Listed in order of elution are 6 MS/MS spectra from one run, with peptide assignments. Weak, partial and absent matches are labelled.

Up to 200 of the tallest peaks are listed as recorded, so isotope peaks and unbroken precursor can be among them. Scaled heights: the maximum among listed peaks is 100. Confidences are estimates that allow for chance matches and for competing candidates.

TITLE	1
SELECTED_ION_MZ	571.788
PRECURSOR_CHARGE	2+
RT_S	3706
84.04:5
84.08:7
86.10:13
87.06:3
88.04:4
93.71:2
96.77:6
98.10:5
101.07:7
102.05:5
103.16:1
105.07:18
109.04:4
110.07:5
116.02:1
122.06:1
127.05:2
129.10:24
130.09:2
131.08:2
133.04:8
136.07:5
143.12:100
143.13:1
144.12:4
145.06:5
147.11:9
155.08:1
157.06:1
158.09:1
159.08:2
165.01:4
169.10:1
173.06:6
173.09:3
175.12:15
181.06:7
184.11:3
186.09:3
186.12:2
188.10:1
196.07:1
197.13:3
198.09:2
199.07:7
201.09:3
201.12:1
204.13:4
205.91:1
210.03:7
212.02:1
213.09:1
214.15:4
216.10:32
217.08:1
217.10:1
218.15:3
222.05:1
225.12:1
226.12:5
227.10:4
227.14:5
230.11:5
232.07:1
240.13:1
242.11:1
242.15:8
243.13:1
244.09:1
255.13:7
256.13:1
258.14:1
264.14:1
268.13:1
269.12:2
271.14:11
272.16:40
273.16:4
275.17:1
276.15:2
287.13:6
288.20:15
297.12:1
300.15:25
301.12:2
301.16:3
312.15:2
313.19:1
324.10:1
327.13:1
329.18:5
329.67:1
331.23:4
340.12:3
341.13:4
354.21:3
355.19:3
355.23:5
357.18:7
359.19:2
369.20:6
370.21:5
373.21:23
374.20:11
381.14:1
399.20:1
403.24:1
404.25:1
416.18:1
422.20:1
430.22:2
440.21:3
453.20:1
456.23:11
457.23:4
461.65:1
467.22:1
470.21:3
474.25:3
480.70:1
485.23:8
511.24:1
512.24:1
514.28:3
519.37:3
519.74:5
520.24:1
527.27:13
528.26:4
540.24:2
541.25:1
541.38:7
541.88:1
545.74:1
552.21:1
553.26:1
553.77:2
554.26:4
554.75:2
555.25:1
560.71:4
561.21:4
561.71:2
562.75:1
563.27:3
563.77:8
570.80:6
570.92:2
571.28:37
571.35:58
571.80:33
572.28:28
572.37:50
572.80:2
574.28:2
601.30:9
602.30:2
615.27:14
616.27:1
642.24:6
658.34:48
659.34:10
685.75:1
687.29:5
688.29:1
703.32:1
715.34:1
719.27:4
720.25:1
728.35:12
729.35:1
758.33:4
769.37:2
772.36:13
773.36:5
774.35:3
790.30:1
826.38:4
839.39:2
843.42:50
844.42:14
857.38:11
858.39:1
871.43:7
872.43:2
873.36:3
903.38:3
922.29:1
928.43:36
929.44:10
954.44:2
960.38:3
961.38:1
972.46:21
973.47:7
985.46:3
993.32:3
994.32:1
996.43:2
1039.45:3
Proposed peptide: [Carbamidomethyl]-LEGQPSTPEK, 0.85
Precursor neutral mass: 1141.561 Da
Peak identities: 84.04 -> immonium E-H2O, 84.08 -> immonium K-NH3, 86.10 -> immonium L/I, 101.07 -> immonium Q, 102.05 -> immonium E, 129.10 -> y1-H2O, 130.09 -> y1-NH3, 143.12 -> a1, 144.12 -> a1 isotope, 147.11 -> y1, 158.09 -> internal GQ-CO, 186.09 -> internal GQ, 226.12 -> internal QP, 227.10 -> internal PE, 258.14 -> y2-H2O, 272.16 -> a2, 273.16 -> a2 isotope, 276.15 -> y2, 300.15 -> b2, 301.16 -> b2 isotope, 329.18 -> a3, 329.67 -> y6²⁺, 355.19 -> y3-H2O, 357.18 -> b3, 373.21 -> y3, 467.22 -> b4-H2O, 474.25 -> y4, 485.23 -> b4, 563.27 -> parent-NH3²⁺, 658.34 -> y6, 659.34 -> y6 isotope, 769.37 -> y7-NH3, 826.38 -> y8-NH3, 843.42 -> y8, 844.42 -> y8 isotope, 972.46 -> y9, 973.47 -> y9 isotope

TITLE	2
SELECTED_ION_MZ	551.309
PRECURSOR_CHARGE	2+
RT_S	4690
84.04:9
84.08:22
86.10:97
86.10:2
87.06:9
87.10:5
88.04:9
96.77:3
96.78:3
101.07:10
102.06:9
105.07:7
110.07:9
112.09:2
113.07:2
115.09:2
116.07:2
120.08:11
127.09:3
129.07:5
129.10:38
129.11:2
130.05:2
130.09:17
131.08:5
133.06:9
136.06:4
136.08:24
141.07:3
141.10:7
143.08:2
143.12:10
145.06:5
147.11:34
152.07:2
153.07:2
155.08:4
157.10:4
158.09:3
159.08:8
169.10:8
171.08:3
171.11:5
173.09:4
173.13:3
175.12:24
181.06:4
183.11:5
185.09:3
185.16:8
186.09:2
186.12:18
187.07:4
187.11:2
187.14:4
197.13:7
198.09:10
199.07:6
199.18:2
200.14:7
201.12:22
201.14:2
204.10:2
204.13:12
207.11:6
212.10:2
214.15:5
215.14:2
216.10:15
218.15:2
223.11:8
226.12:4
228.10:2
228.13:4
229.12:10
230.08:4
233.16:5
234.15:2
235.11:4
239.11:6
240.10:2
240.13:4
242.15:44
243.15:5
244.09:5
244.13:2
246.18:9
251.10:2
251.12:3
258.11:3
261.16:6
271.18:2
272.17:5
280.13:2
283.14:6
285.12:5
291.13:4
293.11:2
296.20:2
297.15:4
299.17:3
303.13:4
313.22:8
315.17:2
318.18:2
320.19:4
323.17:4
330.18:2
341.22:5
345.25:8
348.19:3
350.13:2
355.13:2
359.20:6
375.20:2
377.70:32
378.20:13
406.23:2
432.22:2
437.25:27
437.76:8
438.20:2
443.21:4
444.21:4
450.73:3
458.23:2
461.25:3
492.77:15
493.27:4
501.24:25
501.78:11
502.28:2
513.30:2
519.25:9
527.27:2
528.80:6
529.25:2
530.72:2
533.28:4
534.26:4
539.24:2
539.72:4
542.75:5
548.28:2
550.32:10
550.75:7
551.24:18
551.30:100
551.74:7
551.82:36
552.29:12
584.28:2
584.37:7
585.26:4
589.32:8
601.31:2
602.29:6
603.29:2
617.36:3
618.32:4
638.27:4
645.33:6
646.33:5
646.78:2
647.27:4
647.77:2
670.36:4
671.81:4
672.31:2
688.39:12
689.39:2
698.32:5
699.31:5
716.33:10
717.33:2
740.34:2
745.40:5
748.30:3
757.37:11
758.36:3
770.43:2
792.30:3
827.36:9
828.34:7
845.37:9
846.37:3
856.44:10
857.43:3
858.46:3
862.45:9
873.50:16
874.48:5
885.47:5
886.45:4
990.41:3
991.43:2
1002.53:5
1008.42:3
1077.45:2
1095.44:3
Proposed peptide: VEK[Carbamidomethyl]VEDVVK, 0.75
Precursor neutral mass: 1100.603 Da
Peak identities: 84.04 -> immonium E-H2O, 84.08 -> immonium K-NH3, 88.04 -> immonium D, 102.06 -> immonium E, 129.10 -> y1-H2O, 130.09 -> y1-NH3, 147.11 -> y1, 201.12 -> a2, 229.12 -> b2, 246.18 -> y2, 345.25 -> y3, 437.25 -> y7²⁺, 437.76 -> y7²⁺ isotope, 443.21 -> internal VEDV, 492.77 -> y8-H2O²⁺, 493.27 -> y8-H2O²⁺ isotope, 501.78 -> y8²⁺, 502.28 -> y8²⁺ isotope, 513.30 -> b4, 589.32 -> y5, 688.39 -> y6, 689.39 -> y6 isotope, 740.34 -> b6-NH3, 757.37 -> b6, 856.44 -> b7, 873.50 -> y7, 1002.53 -> y8

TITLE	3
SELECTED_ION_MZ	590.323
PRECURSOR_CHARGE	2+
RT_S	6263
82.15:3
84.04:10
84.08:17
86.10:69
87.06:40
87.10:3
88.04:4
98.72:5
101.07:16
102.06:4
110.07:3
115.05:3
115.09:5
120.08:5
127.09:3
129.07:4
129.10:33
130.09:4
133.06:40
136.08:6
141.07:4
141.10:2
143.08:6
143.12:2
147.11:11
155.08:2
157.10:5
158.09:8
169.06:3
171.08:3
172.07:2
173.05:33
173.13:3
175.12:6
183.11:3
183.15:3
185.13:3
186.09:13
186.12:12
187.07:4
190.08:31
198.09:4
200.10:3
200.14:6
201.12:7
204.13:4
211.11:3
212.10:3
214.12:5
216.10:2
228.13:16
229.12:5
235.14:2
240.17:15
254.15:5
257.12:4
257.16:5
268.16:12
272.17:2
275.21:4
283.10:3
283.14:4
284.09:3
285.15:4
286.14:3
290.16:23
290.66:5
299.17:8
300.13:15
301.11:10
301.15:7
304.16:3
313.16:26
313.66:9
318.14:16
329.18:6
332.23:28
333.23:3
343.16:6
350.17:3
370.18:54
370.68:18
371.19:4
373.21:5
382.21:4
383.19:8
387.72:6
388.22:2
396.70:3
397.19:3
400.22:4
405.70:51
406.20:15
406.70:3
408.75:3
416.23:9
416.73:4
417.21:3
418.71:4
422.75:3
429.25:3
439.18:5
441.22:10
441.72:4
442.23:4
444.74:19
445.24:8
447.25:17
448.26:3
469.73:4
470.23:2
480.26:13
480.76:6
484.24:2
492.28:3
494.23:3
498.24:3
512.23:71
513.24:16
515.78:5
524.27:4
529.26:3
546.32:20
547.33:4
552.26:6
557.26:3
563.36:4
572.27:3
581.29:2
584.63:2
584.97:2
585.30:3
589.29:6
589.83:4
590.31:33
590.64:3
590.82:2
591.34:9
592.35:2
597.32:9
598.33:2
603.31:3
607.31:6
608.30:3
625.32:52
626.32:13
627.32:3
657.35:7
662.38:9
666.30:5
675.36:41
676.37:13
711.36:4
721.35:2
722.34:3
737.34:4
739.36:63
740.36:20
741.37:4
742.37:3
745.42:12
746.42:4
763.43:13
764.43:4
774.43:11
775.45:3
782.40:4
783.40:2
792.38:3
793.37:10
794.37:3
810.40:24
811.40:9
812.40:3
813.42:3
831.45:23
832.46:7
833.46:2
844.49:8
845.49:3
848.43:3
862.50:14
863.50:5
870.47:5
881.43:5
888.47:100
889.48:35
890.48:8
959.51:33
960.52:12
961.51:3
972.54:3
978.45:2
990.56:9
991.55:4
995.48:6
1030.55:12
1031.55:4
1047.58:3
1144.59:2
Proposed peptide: KLSYVATVQGN, 0.99
Precursor neutral mass: 1178.631 Da
Peak identities: 84.04 -> immonium Q-NH3, 84.08 -> immonium K-NH3, 86.10 -> immonium L/I, 87.06 -> immonium N, 87.10 -> immonium L/I isotope, 101.07 -> immonium Q, 115.05 -> y1-H2O, 133.06 -> y1, 136.08 -> immonium Y, 172.07 -> y2-H2O, 173.05 -> y2-NH3, 190.08 -> y2, 285.15 -> internal VQG, 300.13 -> y3-H2O, 301.11 -> y3-NH3, 318.14 -> y3, 329.18 -> internal TVQ, 350.17 -> internal SYV, 373.21 -> b7-H2O²⁺, 417.21 -> y4, 422.75 -> b8-H2O²⁺, 492.28 -> b4, 515.78 -> b10-NH3²⁺, 572.27 -> y6-NH3, 662.38 -> b6, 745.42 -> b7-H2O, 746.42 -> b7-H2O isotope, 763.43 -> b7, 764.43 -> b7 isotope, 844.49 -> b8-H2O, 845.49 -> b8-H2O isotope, 862.50 -> b8, 863.50 -> b8 isotope, 972.54 -> b9-H2O, 990.56 -> b9, 1030.55 -> b10-NH3, 1031.55 -> b10-NH3 isotope, 1047.58 -> b10

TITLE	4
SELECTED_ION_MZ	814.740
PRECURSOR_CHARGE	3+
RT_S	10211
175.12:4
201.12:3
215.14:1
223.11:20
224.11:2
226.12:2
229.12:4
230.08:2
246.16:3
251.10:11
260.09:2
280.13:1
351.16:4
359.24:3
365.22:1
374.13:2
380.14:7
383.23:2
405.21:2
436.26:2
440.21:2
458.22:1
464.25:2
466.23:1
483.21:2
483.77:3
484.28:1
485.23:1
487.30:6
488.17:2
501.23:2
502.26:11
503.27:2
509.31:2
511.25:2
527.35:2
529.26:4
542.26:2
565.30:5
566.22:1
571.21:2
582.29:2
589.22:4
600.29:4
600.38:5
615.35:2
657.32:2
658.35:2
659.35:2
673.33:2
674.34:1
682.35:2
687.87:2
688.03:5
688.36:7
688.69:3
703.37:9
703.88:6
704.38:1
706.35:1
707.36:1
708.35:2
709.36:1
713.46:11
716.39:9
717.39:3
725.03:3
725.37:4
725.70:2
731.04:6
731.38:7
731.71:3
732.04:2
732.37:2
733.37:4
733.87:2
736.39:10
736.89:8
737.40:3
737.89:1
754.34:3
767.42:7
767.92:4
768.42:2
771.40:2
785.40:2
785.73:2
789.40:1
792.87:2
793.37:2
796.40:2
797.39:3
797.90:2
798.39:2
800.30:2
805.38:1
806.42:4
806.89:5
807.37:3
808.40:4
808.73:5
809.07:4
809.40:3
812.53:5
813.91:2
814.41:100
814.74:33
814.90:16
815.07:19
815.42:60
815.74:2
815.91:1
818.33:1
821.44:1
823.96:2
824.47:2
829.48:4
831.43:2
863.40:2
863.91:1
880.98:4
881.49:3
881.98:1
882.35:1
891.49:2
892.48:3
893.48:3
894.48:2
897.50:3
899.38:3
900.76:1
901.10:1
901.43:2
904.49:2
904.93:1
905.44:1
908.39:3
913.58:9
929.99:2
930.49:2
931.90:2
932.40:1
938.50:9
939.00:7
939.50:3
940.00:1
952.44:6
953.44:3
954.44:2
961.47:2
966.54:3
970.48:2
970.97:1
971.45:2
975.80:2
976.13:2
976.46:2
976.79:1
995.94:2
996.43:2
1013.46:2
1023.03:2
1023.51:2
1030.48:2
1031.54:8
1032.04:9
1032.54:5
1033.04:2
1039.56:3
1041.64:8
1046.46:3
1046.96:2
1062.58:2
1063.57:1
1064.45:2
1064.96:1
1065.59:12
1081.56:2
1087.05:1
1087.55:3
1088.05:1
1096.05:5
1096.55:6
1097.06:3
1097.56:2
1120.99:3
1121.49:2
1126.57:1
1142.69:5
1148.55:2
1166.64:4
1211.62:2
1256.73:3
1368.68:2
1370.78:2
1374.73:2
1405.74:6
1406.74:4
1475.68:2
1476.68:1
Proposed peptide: SYEWDNIKPQVDHITLPSGNK via the M+1 peak, 0.99
Precursor neutral mass: 2441.198 Da (M+1 peak)
Peak identities: 223.11 -> a2, 224.11 -> a2 isotope, 251.10 -> b2, 380.14 -> b3, 405.21 -> y4, 440.21 -> internal PQVD, 483.77 -> y9²⁺, 484.28 -> y9²⁺ isotope, 485.23 -> y5-NH3, 502.26 -> y5, 566.22 -> b4, 615.35 -> y6, 688.03 -> y18³⁺, 688.36 -> y18³⁺ isotope, 688.69 -> y18³⁺ 2nd isotope, 703.37 -> y13²⁺, 703.88 -> y13²⁺ isotope, 704.38 -> y13²⁺ 2nd isotope, 716.39 -> y7, 717.39 -> y7 isotope, 731.04 -> y19³⁺, 731.38 -> y19³⁺ isotope, 731.71 -> y19³⁺ 2nd isotope, 732.04 -> y19³⁺ 3rd isotope, 767.42 -> y14²⁺, 767.92 -> y14²⁺ isotope, 768.42 -> y14²⁺ 2nd isotope, 785.40 -> y20³⁺, 785.73 -> y20³⁺ isotope, 808.40 -> parent-H2O³⁺, 808.73 -> parent-H2O³⁺ isotope, 809.07 -> parent-H2O³⁺ 2nd isotope, 809.40 -> parent-H2O³⁺ 3rd isotope, 823.96 -> y15²⁺, 824.47 -> y15²⁺ isotope, 829.48 -> y8, 880.98 -> y16²⁺, 904.93 -> b15-H2O²⁺, 905.44 -> b15-H2O²⁺ isotope, 929.99 -> y17-NH3²⁺, 930.49 -> y17-NH3²⁺ isotope, 938.50 -> y17²⁺, 939.00 -> y17²⁺ isotope, 939.50 -> y17²⁺ 2nd isotope, 940.00 -> y17²⁺ 3rd isotope, 961.47 -> b16-H2O²⁺, 966.54 -> y9, 970.48 -> b16²⁺, 1023.03 -> y18-NH3²⁺, 1031.54 -> y18²⁺, 1032.04 -> y18²⁺ isotope, 1032.54 -> y18²⁺ 2nd isotope, 1033.04 -> y18²⁺ 3rd isotope, 1081.56 -> y10, 1087.05 -> y19-H2O²⁺, 1087.55 -> y19-NH3²⁺, 1088.05 -> y19-NH3²⁺ isotope, 1096.05 -> y19²⁺, 1096.55 -> y19²⁺ isotope, 1097.06 -> y19²⁺ 2nd isotope, 1097.56 -> y19²⁺ 3rd isotope, 1405.74 -> y13, 1406.74 -> y13 isotope, 1475.68 -> b12, 1476.68 -> b12 isotope

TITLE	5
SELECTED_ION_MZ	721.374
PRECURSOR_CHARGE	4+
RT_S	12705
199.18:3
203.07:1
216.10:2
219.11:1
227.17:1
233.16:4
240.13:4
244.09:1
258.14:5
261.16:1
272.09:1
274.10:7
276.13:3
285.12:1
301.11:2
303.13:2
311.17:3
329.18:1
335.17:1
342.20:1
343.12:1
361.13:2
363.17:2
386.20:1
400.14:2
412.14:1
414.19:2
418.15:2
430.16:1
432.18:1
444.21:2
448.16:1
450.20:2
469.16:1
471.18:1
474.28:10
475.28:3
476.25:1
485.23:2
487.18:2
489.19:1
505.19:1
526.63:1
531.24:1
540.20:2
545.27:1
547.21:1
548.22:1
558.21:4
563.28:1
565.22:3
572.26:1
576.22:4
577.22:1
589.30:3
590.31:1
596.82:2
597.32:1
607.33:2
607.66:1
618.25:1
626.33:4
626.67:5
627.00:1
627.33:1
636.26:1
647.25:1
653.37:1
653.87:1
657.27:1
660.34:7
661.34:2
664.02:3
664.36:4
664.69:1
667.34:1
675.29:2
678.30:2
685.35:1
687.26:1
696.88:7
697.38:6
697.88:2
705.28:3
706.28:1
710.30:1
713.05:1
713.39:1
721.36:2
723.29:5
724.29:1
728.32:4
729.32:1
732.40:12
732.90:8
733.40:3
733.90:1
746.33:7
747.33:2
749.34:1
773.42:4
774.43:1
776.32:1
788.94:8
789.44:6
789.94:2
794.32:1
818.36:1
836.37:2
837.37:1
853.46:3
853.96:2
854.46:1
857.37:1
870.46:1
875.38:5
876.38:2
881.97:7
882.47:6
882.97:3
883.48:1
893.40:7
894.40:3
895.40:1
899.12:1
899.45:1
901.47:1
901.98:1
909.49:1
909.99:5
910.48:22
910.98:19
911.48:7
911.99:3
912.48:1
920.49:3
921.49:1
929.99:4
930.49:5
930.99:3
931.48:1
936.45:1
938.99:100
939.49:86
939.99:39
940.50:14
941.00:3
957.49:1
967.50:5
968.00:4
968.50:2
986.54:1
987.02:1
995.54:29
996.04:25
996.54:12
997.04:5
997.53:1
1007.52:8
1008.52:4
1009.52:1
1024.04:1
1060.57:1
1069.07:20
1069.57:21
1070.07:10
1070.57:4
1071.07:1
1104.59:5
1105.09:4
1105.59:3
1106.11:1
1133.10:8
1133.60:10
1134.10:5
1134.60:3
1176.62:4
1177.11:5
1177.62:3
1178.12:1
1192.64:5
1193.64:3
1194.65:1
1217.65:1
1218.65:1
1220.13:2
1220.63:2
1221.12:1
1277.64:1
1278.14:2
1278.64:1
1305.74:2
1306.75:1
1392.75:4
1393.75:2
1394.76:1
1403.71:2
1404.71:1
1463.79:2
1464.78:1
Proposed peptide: AVSADSSGAFIGGGELASLK[Carbamidomethyl]SFIADGNKR, 0.90
Precursor neutral mass: 2881.467 Da
Peak identities: 203.07 -> internal DS, 216.10 -> internal SGA, 219.11 -> internal AF, 233.16 -> internal FI-CO, 240.13 -> b3-H2O, 244.09 -> internal GGE, 258.14 -> b3, 261.16 -> internal FI, 274.10 -> internal SAD, 276.13 -> internal GAF, 301.11 -> internal GGGE, 303.13 -> internal SSGA, 311.17 -> b4-H2O, 329.18 -> b4, 361.13 -> internal SADS, 363.17 -> internal SGAF, 444.21 -> b5, 474.28 -> y4, 475.28 -> y4 isotope, 531.24 -> b6, 589.30 -> y5, 590.31 -> y5 isotope, 596.82 -> y10²⁺, 597.32 -> y10²⁺ isotope, 607.33 -> y17³⁺, 607.66 -> y17³⁺ isotope, 626.33 -> y18³⁺, 626.67 -> y18³⁺ isotope, 627.00 -> y18³⁺ 2nd isotope, 627.33 -> y18³⁺ 3rd isotope, 653.37 -> y11²⁺, 653.87 -> y11²⁺ isotope, 660.34 -> y6, 664.02 -> y19³⁺, 664.36 -> y19³⁺ isotope, 664.69 -> y19³⁺ 2nd isotope, 675.29 -> b8, 696.88 -> y12²⁺, 697.38 -> y12²⁺ isotope, 697.88 -> y12²⁺ 2nd isotope, 713.05 -> y20³⁺, 713.39 -> y20³⁺ isotope, 728.32 -> b9-H2O, 729.32 -> b9-H2O isotope, 732.40 -> y13²⁺, 732.90 -> y13²⁺ isotope, 733.40 -> y13²⁺ 2nd isotope, 733.90 -> y13²⁺ 3rd isotope, 746.33 -> b9, 747.33 -> b9 isotope, 773.42 -> y7, 774.43 -> y7 isotope, 788.94 -> y14²⁺, 789.44 -> y14²⁺ isotope, 789.94 -> y14²⁺ 2nd isotope, 853.46 -> y15²⁺, 853.96 -> y15²⁺ isotope, 854.46 -> y15²⁺ 2nd isotope, 875.38 -> b10-H2O, 876.38 -> b10-H2O isotope, 881.97 -> y16²⁺, 882.47 -> y16²⁺ isotope, 882.97 -> y16²⁺ 2nd isotope, 883.48 -> y16²⁺ 3rd isotope, 893.40 -> b10, 894.40 -> b10 isotope, 895.40 -> b10 2nd isotope, 901.47 -> y17-H2O²⁺, 901.98 -> y17-H2O²⁺ isotope, 910.48 -> y17²⁺, 910.98 -> y17²⁺ isotope, 911.48 -> y17²⁺ 2nd isotope, 911.99 -> y17²⁺ 3rd isotope, 920.49 -> y8, 921.49 -> y8 isotope, 929.99 -> y18-H2O²⁺, 930.49 -> y18-H2O²⁺ isotope, 930.99 -> y18-H2O²⁺ 2nd isotope, 931.48 -> y18-H2O²⁺ 3rd isotope, 938.99 -> y18²⁺, 939.49 -> y18²⁺ isotope, 939.99 -> y18²⁺ 2nd isotope, 940.50 -> y18²⁺ 3rd isotope, 986.54 -> y19-H2O²⁺, 987.02 -> y19-NH3²⁺, 995.54 -> y19²⁺, 996.04 -> y19²⁺ isotope, 996.54 -> y19²⁺ 2nd isotope, 997.04 -> y19²⁺ 3rd isotope, 1007.52 -> y9, 1008.52 -> y9 isotope, 1009.52 -> y9 2nd isotope, 1060.57 -> y20-NH3²⁺, 1069.07 -> y20²⁺, 1069.57 -> y20²⁺ isotope, 1070.07 -> y20²⁺ 2nd isotope, 1070.57 -> y20²⁺ 3rd isotope, 1104.59 -> y21²⁺, 1105.09 -> y21²⁺ isotope, 1105.59 -> y21²⁺ 2nd isotope, 1133.10 -> y22²⁺, 1133.60 -> y22²⁺ isotope, 1134.10 -> y22²⁺ 2nd isotope, 1134.60 -> y22²⁺ 3rd isotope, 1176.62 -> y23²⁺, 1177.11 -> y23²⁺ isotope, 1177.62 -> y23²⁺ 2nd isotope, 1178.12 -> y23²⁺ 3rd isotope, 1192.64 -> y10, 1193.64 -> y10 isotope, 1194.65 -> y10 2nd isotope, 1220.13 -> y24²⁺, 1220.63 -> y24²⁺ isotope, 1221.12 -> y24²⁺ 2nd isotope, 1277.64 -> y25²⁺, 1278.14 -> y25²⁺ isotope, 1278.64 -> y25²⁺ 2nd isotope, 1392.75 -> y12, 1393.75 -> y12 isotope, 1394.76 -> y12 2nd isotope, 1463.79 -> y13, 1464.78 -> y13 isotope

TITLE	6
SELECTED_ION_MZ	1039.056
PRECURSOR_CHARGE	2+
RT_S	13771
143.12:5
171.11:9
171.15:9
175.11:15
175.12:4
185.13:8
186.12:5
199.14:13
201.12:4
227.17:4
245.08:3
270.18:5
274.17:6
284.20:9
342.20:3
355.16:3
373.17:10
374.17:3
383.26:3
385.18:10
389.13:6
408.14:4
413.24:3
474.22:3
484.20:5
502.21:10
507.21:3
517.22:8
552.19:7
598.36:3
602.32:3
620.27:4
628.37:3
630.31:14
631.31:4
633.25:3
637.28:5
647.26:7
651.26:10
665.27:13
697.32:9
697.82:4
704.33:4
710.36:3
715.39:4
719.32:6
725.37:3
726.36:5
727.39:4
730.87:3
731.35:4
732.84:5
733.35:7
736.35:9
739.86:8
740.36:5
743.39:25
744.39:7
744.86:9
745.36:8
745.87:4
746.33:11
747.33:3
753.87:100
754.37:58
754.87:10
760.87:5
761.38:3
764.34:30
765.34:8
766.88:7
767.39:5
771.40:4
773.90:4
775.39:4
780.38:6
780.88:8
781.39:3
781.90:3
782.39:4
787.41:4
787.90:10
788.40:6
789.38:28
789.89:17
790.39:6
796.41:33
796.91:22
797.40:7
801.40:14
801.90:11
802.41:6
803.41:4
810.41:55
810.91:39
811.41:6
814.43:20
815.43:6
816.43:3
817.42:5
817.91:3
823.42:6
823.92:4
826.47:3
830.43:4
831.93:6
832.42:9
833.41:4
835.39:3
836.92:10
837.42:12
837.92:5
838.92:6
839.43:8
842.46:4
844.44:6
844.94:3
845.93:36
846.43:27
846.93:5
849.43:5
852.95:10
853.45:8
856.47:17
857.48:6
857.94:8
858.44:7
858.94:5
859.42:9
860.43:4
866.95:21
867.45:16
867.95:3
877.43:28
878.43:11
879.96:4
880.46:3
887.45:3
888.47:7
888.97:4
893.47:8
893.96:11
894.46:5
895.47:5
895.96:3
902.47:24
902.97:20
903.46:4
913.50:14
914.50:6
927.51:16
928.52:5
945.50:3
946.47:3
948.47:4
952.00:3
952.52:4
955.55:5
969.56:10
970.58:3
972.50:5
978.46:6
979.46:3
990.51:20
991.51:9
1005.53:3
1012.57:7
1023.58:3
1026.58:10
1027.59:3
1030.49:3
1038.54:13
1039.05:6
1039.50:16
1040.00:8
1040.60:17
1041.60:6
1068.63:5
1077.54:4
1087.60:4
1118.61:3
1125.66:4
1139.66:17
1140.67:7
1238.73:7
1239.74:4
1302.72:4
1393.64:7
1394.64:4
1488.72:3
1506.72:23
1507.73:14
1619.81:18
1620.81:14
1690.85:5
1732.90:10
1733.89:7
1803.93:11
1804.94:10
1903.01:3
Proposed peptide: LGSDEYVLLSEK[Carbamidomethyl]DILAVVG, 0.50; else LGSDEYVLLSE[Carbamidomethyl]KDILAVVG, 0.15; else LGSDEYVLLSEKD[Carbamidomethyl]ILAVVG, 0.10
Localization is not certain.
Precursor neutral mass: 2076.097 Da
Peak identities (best match): 143.12 -> a2, 171.11 -> b2, 171.15 -> internal VV-CO, 175.11 -> y2, 185.13 -> internal LA, 199.14 -> internal VV, 201.12 -> internal LS, 227.17 -> internal LL, 245.08 -> internal DE, 270.18 -> internal AVV, 274.17 -> y3, 284.20 -> internal LAV, 342.20 -> internal DIL, 355.16 -> b4-H2O, 373.17 -> b4, 383.26 -> internal LAVV, 389.13 -> internal GSDE, 408.14 -> internal DEY, 413.24 -> internal DILA, 474.22 -> a5, 484.20 -> b5-H2O, 502.21 -> b5, 507.21 -> internal DEYV, 517.22 -> internal SEK[Carbamidomethyl]D, 637.28 -> a6, 665.27 -> b6, 736.35 -> a7, 744.86 -> b13-H2O²⁺, 745.36 -> b13-H2O²⁺ isotope, 745.87 -> b13-H2O²⁺ 2nd isotope, 746.33 -> b7-H2O, 747.33 -> b7-H2O isotope, 753.87 -> b13²⁺, 754.37 -> b13²⁺ isotope, 754.87 -> b13²⁺ 2nd isotope, 764.34 -> b7, 765.34 -> b7 isotope, 801.40 -> b14-H2O²⁺, 801.90 -> b14-H2O²⁺ isotope, 802.41 -> b14-H2O²⁺ 2nd isotope, 810.41 -> b14²⁺, 810.91 -> b14²⁺ isotope, 811.41 -> b14²⁺ 2nd isotope, 849.43 -> a8, 857.94 -> b15-H2O²⁺, 858.44 -> b15-H2O²⁺ isotope, 858.94 -> b15-H2O²⁺ 2nd isotope, 859.42 -> b8-H2O, 860.43 -> b8-H2O isotope, 866.95 -> b15²⁺, 867.45 -> b15²⁺ isotope, 867.95 -> b15²⁺ 2nd isotope, 877.43 -> b8, 878.43 -> b8 isotope, 893.47 -> b16-H2O²⁺, 893.96 -> b16-NH3²⁺, 894.46 -> b16-NH3²⁺ isotope, 902.47 -> b16²⁺, 902.97 -> b16²⁺ isotope, 952.00 -> b17²⁺, 972.50 -> b9-H2O, 990.51 -> b9, 991.51 -> b9 isotope, 1039.05 -> parent²⁺, 1077.54 -> b10, 1087.60 -> y10, 1488.72 -> b13-H2O, 1506.72 -> b13, 1507.73 -> b13 isotope, 1619.81 -> b14, 1620.81 -> b14 isotope, 1732.90 -> b15, 1733.89 -> b15 isotope, 1803.93 -> b16, 1804.94 -> b16 isotope, 1903.01 -> b17

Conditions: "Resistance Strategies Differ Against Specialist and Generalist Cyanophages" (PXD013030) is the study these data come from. Digestion enzyme: trypsin. How were the spectra acquired? On Q Exactive, using HCD.